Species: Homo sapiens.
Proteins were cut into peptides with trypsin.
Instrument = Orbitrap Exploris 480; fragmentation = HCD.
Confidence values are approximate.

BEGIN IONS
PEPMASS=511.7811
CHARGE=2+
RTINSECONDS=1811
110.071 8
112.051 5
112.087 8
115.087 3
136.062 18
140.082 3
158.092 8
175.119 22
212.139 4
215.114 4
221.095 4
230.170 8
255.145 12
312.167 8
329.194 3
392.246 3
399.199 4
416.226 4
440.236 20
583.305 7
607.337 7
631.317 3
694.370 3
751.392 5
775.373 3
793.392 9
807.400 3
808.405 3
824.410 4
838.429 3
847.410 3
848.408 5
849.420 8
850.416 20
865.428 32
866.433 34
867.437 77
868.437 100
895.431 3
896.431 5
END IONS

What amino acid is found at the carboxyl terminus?
Arginine, written R.

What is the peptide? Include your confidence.
[TMTpro]-GTGSSGPR
ID confidence: 0.99

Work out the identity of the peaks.
- imm(R-NH3), 112.087
- y1-NH3, 158.092
- y1, 175.119
- y2-NH3, 255.145
- y3-NH3, 312.167
- y3, 329.194
- y4-NH3, 399.199
- y4, 416.226
- b4, 607.337
- b5, 694.370
- b6, 751.392

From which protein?
Collagen alpha-1(XII) chain (COL12A1, Q99715), residues 2990 to 2997.